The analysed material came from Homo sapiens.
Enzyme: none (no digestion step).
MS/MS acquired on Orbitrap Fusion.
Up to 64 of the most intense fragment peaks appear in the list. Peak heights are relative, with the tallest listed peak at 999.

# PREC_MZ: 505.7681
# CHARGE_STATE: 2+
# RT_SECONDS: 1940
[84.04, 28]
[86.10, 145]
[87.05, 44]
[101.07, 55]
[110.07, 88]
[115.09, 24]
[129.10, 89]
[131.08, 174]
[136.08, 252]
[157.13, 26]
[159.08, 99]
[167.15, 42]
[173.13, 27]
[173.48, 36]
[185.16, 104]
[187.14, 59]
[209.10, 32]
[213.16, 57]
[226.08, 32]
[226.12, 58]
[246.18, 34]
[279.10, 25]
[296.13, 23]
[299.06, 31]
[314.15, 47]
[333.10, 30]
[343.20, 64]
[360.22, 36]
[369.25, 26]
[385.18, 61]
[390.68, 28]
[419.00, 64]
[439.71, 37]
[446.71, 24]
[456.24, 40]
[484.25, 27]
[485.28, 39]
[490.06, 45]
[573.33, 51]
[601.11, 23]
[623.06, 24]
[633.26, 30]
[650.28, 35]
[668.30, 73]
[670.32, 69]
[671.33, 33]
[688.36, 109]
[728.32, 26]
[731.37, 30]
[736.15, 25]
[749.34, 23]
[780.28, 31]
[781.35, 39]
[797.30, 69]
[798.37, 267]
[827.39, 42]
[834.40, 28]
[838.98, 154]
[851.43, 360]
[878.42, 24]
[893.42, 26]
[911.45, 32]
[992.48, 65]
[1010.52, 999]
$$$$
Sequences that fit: {"VLQDAVAHSA": "99%"}
Modified residues: none | Chemical formula: C43H71N13O15 | Calculated mass: 1009.5193 Da | Precursor error: +2.4 ppm | Bonds covered: 6 of 9 | From protein: Pleckstrin homology-like domain family B member 3 (PHLDB3, Q6NSJ2) | Species: Homo sapiens | Order not fixed by the main ion series: D4-A5, H8-A10
Annotation: 798.37: y8 | 86.10: imm L/I | 185.16: a2 | 159.08: y2-H2O | 110.07: imm H | 670.32: y7 | 385.18: y4 | 213.16: b2 | 101.07: imm Q | 314.15: y3 | 781.35: y8-NH3 | 911.45: y9 | 390.68: y8-H2O++ | 84.04: imm Q-NH3 | 484.25: y5 | 296.13: y3-H2O
Likely interfering peptide: SAYDNVNKV, 2+, precursor 505.25. Ions: 246.18: y2 | 360.22: y3 | 573.33: y5 | 650.28: b6 | 688.36: y6 | 851.43: y7